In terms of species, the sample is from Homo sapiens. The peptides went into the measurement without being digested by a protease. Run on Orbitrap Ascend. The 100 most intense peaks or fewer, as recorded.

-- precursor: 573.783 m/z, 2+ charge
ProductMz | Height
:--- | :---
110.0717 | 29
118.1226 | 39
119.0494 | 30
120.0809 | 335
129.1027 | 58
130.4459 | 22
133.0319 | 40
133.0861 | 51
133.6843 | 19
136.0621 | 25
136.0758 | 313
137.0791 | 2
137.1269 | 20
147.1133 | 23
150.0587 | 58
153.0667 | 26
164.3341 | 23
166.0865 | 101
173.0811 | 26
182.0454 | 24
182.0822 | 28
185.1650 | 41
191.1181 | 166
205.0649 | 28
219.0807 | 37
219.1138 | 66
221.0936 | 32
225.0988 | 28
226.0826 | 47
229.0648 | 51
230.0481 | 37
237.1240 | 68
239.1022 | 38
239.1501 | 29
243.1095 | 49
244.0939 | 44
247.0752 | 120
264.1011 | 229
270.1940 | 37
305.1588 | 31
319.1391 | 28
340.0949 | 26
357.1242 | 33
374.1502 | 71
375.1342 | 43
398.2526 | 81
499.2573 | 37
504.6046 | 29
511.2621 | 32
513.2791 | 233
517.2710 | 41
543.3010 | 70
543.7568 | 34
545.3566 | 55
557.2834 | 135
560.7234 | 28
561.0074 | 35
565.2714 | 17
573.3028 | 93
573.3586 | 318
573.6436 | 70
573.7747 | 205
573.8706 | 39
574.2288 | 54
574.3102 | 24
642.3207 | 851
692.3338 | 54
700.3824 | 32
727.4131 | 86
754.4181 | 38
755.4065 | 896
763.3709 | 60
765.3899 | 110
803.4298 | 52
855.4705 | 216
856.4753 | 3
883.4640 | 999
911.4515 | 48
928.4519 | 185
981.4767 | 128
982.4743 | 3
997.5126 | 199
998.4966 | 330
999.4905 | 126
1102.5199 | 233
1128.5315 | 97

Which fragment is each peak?
883.4640 b7, 755.4065 b6, 642.3207 b5, 513.2791 b4, 264.1011 y2, 855.4705 a7, 997.5126 b8, 247.0752 y2-NH3, 727.4131 a6, 398.2526 b3, 374.1502 y3-H2O, 150.0587 y1, 243.1095 internal QN, 244.0939 internal QD, 375.1342 y3-NH3, 499.2573 b8^2, 270.1940 b2, 565.2714 prec-NH3^2, 856.4753 a7 13C

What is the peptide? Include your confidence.
RLQDEIQNM, 0.99
Further peaks fit a co-eluting peptide: FAYGQNKTAF/2 at m/z 573.78, with 166.0865 y1, 219.1138 b2, 237.1240 y2, 765.3899 y7, 928.4519 y8, 981.4767 b9, 999.4905 y9